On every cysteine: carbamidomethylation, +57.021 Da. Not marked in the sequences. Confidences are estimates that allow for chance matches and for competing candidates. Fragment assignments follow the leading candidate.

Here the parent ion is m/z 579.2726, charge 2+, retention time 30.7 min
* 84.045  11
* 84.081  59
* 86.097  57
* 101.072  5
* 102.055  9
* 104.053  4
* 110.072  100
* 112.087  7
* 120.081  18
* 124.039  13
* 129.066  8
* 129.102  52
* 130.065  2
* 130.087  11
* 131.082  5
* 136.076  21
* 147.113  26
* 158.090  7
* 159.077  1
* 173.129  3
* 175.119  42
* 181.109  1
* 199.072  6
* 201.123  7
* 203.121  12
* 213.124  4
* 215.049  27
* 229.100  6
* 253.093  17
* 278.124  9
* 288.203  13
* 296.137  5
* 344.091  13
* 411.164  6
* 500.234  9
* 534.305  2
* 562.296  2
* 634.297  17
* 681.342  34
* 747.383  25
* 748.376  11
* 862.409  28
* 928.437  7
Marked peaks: y1 at 175.119 | y2 at 288.203 | y5 at 634.297 | y6 at 747.383 | y7 at 862.409 | y8 2+ at 500.234 | b2 at 159.077 | b3 at 296.137 | b4 at 411.164 | y1-NH3 at 158.090 | b3-H2O at 278.124 | a2 at 131.082 | int. HD at 253.093 | imm E-H2O at 84.045 | imm L/I at 86.097 | imm E at 102.055 | imm H at 110.072 | imm R-NH3 at 112.087
Candidates, best first:
* SAHDLGCELR (99%)
Molecular formula: C46H76N16O17S
Cleavages seen: 6 of 9
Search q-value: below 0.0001
Measured neutral mass: 1156.531 Da
Residues the ladder does not order: S1-A2, G6-E8

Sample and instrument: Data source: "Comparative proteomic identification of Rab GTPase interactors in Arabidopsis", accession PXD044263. This sample is of Arabidopsis thaliana origin. Experimental condition: strain: Col-0; material: roots; treatment: naphthyl acetic acid; dose: 5 µM; time: 3 days after treatment (17 days growth); medium: 0.3x Murashige and Skoog, 1% sucrose, liquid; extract: anti-GFP co-immunoprecipitation of crosslinked microsomes. Proteins were subjected to digestion with trypsin. Instrument for these spectra: Q Exactive.